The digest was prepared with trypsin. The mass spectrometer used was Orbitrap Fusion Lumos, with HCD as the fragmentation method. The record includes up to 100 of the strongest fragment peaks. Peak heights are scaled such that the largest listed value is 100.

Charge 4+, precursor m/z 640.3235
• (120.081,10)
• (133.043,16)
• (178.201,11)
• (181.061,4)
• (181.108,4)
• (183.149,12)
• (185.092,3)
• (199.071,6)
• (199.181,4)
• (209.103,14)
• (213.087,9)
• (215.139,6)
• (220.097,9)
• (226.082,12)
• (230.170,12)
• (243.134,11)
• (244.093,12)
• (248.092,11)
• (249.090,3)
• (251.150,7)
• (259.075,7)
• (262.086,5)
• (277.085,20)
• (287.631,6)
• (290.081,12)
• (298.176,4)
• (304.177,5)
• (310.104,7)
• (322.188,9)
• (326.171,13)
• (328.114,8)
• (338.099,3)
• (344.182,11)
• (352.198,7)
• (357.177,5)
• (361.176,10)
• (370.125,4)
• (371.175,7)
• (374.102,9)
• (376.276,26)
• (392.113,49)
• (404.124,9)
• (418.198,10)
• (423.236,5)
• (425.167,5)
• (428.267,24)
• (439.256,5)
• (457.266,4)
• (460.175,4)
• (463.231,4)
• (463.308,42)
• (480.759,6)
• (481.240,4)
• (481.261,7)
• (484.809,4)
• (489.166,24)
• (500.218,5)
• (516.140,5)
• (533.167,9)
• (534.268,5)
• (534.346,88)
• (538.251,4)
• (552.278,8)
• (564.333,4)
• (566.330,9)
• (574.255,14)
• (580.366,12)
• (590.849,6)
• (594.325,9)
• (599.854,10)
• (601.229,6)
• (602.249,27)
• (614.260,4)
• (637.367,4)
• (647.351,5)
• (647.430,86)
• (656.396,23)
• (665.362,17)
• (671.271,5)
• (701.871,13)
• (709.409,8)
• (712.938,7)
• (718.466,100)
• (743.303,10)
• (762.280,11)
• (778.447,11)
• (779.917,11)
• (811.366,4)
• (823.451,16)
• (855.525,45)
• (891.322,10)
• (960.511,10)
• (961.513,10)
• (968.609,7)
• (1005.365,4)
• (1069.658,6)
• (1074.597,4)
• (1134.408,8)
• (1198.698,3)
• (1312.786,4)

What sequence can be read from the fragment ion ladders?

The precursor at m/z 640.3235, charge 4+, has a neutral mass of 2557.265 Da.

y series (read from the C-terminus; start 19.018, water plus a proton):
y1 376.276: +357.258 = K(+229.16)
y2 463.308: +87.032 = S
y3 534.346: +71.038 = A
y4 647.430: +113.084 = L/I
y5 718.466: +71.036 = A
y6 855.525: +137.059 = H
y7 968.609: +113.084 = L/I
y8 1069.658: +101.049 = T
y9 1198.698: +129.040 = E
Gap between the last y ion and the whole peptide (MH+): 1359.57 = a gap, left open

For the b series, read from the N-terminus and start from a proton (1.007):
b2 277.085: +276.078 = a gap that may be E + M(+15.99) (this step gives no order)
b3 392.113: +115.028 = D
b4 489.166: +97.053 = P
b5 602.249: +113.083 = L/I
b6 762.280: +160.031 = C(+57.02)
b7 891.322: +129.042 = E
b8 1005.365: +114.043 = N
b9 1134.408: +129.043 = E

The complement of y 1198.698 lies 226.17 from b 1134.408: maybe L/I + L/I

That gives [gap 276.078]DPLC(cam)ENE[gap 226.17]ETLHALASK(tmt); these steps do not settle the rest. I and L are not distinguished.

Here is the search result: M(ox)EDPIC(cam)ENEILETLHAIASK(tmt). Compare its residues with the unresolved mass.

- M(ox)E: calculated 276.078, observed 276.078
- IL: calculated 226.168, observed 226.17
Calculated mass 2557.261 Da; observed 2557.265 Da.

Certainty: 0.99
Annotation: imm C(cam) = 133.043, int(HA-CO) = 181.108, int(HA) = 209.103, b2-CH4SO = 213.087, int(TL) = 215.139, int(EN-H2O) = 226.082, whole tag = 230.170, int(EI) = 243.134, int(EN) = 244.093, a2 = 249.090, int(LH) = 251.150, b2-H2O = 259.075, int(C(cam)E-CO) = 262.086, b2 = 277.085, int(C(cam)E) = 290.081, int(LHA) = 322.188, int(DPI) = 326.171, b3-CH4SO = 328.114, int(LET) = 344.182, int(TLH) = 352.198, int(NEI) = 357.177, int(PIC(cam)) = 371.175, b3-H2O = 374.102, y1 = 376.276, b3 = 392.113, int(C(cam)EN) = 404.124, int(TLHA) = 423.236, b4-CH4SO = 425.167, y6++ = 428.267, int(ILET) = 457.266, y2 = 463.308, int(ETLH) = 481.240, y7++ = 484.809, b4 = 489.166, int(PIC(cam)E) = 500.218, int(C(cam)ENE) = 533.167, y3 = 534.346, b5-CH4SO = 538.251, a5 = 574.255, y9-H2O++ = 590.849, y9++ = 599.854, b5 = 602.249, int(PIC(cam)EN) = 614.260, y4 = 647.430, y10++ = 656.396, y11++ = 712.938, y5 = 718.466, int(PIC(cam)ENE) = 743.303, b6 = 762.280, y6 = 855.525, b7 = 891.322, y7 = 968.609, b8 = 1005.365, y8 = 1069.658, b9 = 1134.408, y9 = 1198.698